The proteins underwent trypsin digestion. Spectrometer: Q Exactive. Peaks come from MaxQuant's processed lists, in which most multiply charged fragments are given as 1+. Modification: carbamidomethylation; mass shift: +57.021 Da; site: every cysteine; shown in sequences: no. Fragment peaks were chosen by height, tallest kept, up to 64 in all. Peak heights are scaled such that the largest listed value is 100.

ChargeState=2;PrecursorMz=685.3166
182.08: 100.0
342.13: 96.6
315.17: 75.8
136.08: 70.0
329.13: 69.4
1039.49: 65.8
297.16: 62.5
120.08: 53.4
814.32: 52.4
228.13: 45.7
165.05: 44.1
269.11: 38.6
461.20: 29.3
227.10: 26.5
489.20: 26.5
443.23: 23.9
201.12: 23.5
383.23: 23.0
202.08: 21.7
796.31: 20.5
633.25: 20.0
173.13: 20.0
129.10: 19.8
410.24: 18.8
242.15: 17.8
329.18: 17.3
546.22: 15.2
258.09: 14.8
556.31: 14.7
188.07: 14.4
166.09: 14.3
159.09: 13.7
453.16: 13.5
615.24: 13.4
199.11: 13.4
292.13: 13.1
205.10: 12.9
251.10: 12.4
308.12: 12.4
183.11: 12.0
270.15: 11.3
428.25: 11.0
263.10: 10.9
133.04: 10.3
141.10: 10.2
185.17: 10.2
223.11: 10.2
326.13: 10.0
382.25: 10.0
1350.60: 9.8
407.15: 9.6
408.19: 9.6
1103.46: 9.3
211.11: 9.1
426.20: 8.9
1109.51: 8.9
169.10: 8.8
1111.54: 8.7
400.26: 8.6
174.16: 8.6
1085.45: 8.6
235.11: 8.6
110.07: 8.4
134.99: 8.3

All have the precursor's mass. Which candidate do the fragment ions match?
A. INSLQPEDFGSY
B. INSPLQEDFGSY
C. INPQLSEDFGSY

Final answer: A, INSLQPEDFGSY.

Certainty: confident, 99%
Assigned peaks:
- immonium F, 120.08
- immonium Y, 136.08
- internal-SL-CO, 173.13
- y1, 182.08
- internal-SL-H2O, 183.11
- internal-PE-CO, 199.11
- internal-SL, 201.12
- internal-NS, 202.08
- internal-FG, 205.10
- b2-NH3, 211.11
- internal-PE, 227.10
- b2, 228.13
- internal-DF-CO, 235.11
- internal-LQ, 242.15
- y2-H2O, 251.10
- internal-DF, 263.10
- y2, 269.11
- internal-FGS, 292.13
- b3-H2O, 297.16
- y3-H2O, 308.12
- b3, 315.17
- y3, 326.13
- internal-SLQ, 329.18
- internal-PED, 342.13
- a4, 400.26
- internal-DFGS, 407.15
- b4-H2O, 410.24
- b4, 428.25
- internal-NSLQ, 443.23
- internal-PEDF, 489.20
- internal-PEDFG, 546.22
- b5, 556.31
- internal-PEDFGS, 633.25
- y7-H2O, 796.31
- y7, 814.32